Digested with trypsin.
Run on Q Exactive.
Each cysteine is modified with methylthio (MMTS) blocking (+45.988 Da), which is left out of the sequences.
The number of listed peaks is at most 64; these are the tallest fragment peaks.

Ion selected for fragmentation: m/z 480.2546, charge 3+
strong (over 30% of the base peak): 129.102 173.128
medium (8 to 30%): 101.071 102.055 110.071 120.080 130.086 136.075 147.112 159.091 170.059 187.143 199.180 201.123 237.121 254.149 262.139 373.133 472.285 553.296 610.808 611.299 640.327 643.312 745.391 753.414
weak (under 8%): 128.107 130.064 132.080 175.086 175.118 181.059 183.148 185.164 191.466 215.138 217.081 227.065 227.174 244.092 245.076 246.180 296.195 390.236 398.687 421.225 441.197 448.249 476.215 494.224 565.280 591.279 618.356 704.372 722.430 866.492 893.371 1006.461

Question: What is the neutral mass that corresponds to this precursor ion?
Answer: 1437.742 Da, where the mass equals 3 times (m/z − 1.00728).

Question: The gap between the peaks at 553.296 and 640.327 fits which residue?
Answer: The interval measures 87.031 and matches serine (S), residue mass 87.032.

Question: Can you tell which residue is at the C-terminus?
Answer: Lysine (K).

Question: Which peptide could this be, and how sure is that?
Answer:
1) SLQDEILSYKDK (0.99)

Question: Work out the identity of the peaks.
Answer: 173.128 = a2, 129.102 = y1-H2O, 640.327 = y5, 136.075 = immonium Y, 147.112 = y1, 753.414 = y6, 201.123 = b2, 101.071 = immonium Q, 199.180 = int. IL-CO, 130.086 = y1-NH3, 262.139 = y2, 102.055 = immonium E, 610.808 = y10-H2O^2, 553.296 = y4, 373.133 = int. QDE, 611.299 = y10-NH3^2, 244.092 = int. QD, 245.076 = int. DE, 390.236 = y3, 494.224 = int. SYKD, 866.492 = y7, 227.065 = int. DE-H2O, 217.081 = int. DE-CO, 227.174 = int. IL

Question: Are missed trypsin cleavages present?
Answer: The missed-cleavage count is 1, with no cut after K10.

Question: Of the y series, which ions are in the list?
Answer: y1, y2, y3, y4, y5, y6 and y7.